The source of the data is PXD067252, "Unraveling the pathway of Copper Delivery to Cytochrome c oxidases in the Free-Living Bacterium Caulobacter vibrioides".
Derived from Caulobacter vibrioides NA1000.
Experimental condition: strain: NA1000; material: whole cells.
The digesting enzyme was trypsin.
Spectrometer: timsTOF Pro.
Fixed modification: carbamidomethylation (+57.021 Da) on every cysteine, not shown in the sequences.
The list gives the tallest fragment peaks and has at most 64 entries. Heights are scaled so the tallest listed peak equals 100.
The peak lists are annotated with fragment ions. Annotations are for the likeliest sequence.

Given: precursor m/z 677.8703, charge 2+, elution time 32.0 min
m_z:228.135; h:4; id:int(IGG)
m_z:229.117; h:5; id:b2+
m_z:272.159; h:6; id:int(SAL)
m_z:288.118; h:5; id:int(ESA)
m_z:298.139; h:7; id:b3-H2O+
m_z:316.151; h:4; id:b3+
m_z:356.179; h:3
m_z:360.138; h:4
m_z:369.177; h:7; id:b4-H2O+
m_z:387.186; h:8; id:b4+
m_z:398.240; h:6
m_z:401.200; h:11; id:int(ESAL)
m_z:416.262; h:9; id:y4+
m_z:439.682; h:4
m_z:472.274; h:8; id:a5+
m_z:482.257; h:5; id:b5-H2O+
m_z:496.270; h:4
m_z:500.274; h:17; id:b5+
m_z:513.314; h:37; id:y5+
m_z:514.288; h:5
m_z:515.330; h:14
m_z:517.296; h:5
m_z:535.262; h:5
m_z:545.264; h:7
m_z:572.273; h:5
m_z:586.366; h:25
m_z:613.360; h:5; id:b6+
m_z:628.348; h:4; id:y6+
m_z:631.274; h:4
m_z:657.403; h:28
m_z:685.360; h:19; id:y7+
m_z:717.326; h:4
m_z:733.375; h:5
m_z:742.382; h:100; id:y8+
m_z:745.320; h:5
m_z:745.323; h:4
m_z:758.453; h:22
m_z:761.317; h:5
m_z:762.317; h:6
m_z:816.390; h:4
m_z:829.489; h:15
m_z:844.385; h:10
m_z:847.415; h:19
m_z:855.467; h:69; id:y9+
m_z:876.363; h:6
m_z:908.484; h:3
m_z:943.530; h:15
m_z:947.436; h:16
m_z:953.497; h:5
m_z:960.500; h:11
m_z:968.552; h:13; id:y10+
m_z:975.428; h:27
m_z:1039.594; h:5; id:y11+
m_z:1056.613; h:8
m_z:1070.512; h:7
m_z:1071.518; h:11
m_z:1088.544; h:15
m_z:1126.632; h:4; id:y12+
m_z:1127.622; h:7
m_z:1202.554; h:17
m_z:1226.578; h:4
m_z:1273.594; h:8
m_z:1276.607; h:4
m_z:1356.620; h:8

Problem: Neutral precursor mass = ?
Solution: The expression (m/z − 1.00728) × 2 evaluates to 1353.726 Da.

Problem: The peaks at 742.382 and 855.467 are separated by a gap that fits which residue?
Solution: The spacing comes out at 113.085. That corresponds to leucine or isoleucine (L/I), residue mass 113.084.

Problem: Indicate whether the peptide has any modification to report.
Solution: No, nothing to report.

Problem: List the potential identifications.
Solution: VESALIGGDPVAAR - near certain
Another precursor seems to contribute: MPMAGHHNVLNATAAVAVAR, 3+, precursor 677.68. Ions: y5+ 515.330, y6+ 586.366, y7+ 657.403, y8+ 758.453, b7+ 762.317, y9+ 829.489, b8+ 876.363, y10+ 943.530, b9+ 975.428, y11+ 1056.613, b11+ 1202.554, b12+ 1273.594